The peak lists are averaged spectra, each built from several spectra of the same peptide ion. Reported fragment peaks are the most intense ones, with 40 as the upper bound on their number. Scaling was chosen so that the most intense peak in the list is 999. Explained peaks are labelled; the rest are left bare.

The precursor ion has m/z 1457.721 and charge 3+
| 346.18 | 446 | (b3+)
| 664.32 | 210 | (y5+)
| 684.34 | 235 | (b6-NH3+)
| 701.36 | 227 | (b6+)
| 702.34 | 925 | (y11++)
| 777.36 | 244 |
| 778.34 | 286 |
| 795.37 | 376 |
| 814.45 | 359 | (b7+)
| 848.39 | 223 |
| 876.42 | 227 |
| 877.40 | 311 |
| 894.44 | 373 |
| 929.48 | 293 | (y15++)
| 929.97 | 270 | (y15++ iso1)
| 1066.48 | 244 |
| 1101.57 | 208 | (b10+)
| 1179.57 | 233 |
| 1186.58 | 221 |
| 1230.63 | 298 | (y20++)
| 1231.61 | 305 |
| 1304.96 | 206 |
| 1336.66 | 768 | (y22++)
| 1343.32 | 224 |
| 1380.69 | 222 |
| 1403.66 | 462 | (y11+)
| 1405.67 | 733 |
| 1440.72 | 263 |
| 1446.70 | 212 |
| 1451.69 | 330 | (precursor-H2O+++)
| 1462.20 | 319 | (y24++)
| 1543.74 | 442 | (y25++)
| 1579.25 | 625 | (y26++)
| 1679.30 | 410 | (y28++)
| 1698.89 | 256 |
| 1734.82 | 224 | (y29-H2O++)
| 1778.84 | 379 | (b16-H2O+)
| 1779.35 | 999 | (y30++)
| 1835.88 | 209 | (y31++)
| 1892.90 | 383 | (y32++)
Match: TMLLQNIAQ[Deamidated]SIAYNHPDC[Carbamidomethyl]VLMVLLIDERPEEVTEMQR (confidence 0.60); or TMLLQN[Deamidated]IAQSIAYNHPDC[Carbamidomethyl]VLMVLLIDERPEEVTEMQR (confidence 0.25)
Too few site-determining ions to place the modification firmly.
Protein: Transcription termination factor Rho (rho, P0AG30) | Protein positions: 185-221 | Taxon: Escherichia coli

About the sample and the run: Sample origin: Escherichia coli. Tandem mass spectra were obtained by HCD.